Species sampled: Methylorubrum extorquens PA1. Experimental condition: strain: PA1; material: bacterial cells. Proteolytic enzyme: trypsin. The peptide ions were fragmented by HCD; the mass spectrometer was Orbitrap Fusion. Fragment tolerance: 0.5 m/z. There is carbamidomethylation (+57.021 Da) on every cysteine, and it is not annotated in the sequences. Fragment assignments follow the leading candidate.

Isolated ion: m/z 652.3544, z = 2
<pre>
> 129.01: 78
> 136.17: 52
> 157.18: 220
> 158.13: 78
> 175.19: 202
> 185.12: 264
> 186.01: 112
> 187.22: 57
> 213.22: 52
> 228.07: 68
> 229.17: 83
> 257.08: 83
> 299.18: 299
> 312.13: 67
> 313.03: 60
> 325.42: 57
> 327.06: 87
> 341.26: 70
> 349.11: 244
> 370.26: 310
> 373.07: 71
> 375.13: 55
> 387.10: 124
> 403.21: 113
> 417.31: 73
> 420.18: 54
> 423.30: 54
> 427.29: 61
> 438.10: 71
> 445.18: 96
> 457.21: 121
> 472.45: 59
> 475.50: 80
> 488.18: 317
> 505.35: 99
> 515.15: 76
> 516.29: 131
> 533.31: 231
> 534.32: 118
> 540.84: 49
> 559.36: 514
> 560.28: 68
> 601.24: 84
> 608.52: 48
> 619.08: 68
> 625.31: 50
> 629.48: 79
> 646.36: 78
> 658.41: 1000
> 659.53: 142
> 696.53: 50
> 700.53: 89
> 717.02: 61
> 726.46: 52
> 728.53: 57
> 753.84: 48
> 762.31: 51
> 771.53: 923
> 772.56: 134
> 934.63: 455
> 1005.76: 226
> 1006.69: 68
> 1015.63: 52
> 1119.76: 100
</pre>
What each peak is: y1 = 175.19, y3 = 387.10, y4 = 488.18, y5 = 559.36, y6 = 658.41, y7 = 771.53, y8 = 934.63, y9 = 1005.76, y10 = 1119.76, b2 = 185.12, b3 = 299.18, b4 = 370.26, b5 = 533.31, b6 = 646.36, b5-17 = 516.29, b6-17 = 629.48, b7-17 = 728.53, a5 = 505.35, a2 or y1-18 = 157.18, imm(Y) = 136.17, y5 isotope = 560.28, y6 isotope = 659.53, y7 isotope = 772.56, y9 isotope = 1006.69
Call: ALNAYIVATPDR
Certainty: near certain
Chemical formula: C58H94N16O18 | Calculated mass: 1302.6932 Da | Error: +0.8 ppm | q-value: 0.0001 | Organism: Methylorubrum extorquens | Measured neutral mass: 1302.694 Da